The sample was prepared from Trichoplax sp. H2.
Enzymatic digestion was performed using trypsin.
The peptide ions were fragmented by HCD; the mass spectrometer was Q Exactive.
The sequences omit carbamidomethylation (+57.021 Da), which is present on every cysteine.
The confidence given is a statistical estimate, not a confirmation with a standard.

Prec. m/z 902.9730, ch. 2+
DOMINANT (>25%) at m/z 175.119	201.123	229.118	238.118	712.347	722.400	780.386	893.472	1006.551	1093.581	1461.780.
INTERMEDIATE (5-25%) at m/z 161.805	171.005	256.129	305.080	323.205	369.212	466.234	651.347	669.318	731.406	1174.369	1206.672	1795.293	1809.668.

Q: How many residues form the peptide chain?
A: Length: 16 residues.

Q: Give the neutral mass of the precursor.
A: The m/z less the proton mass (1.00728), all multiplied by 2, is 1803.931 Da.

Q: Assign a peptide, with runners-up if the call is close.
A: DLDPGTISLIEEFLSR
Conf.: very strong

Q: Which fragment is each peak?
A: 1093.581 y(9) | 201.123 a(2) | 780.386 y(6) | 893.472 y(7) | 229.118 b(2) | 175.119 y(1) | 722.400 y(13)-H2O++ | 1461.780 y(13) | 238.118 int PGT-H2O | 712.347 b(7) | 1006.551 y(8) | 651.347 y(5) | 731.406 y(13)++ | 256.129 int PGT | 1206.672 y(10) | 369.212 int PGTI